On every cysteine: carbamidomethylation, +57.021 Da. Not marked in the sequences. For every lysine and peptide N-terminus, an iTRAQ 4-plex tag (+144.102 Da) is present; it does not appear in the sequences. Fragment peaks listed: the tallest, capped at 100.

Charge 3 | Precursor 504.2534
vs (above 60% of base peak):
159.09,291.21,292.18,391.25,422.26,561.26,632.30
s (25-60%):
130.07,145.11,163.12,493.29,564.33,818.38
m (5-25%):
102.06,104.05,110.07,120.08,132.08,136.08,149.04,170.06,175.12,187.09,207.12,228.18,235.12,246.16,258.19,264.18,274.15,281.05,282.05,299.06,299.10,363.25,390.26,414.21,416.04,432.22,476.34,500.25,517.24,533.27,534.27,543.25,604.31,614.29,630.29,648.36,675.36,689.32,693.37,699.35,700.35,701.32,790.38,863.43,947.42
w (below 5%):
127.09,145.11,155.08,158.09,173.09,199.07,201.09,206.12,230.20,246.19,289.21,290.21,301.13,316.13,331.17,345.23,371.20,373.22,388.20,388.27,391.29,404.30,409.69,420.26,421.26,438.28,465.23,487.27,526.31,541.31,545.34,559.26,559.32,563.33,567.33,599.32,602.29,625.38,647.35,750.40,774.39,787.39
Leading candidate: EGTEAWEAAMK (0.99)
Modifications: only the fixed ones
Monoisotopic mass: 1509.7377 Da
From protein: Cytoplasmic dynein 1 heavy chain 1 (Dync1h1, Q9JHU4)
Organism: Mus musculus
Precursor neutral mass: 1509.738 Da
Order not fixed by the main ion series: none
Assigned peaks:
291.21 → y1
422.26 → y2
493.29 → y3
564.33 → y4
693.37 → y5
274.15 → b1
331.17 → b2
432.22 → b3
561.26 → b4
632.30 → b5
818.38 → b6
947.42 → b7
675.36 → y5-H2O
414.21 → b3-H2O
543.25 → b4-H2O
614.29 → b5-H2O
246.16 → a1
533.27 → a4
604.31 → a5
790.38 → a6
173.09 → int. EA-CO
201.09 → int. EA
316.13 → int. WE
102.06 → immonium E
104.05 → immonium M
159.09 → immonium W
145.11 → tag ion

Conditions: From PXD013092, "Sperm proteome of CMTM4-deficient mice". The sample was obtained from Mus musculus. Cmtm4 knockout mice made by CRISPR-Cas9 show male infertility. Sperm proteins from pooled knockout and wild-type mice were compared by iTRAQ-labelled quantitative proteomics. Conditions of this sample: material: sperm; itraq mix: Cmtm4 knockout and wild type. Proteins were subjected to digestion with trypsin. Recorded on Q Exactive.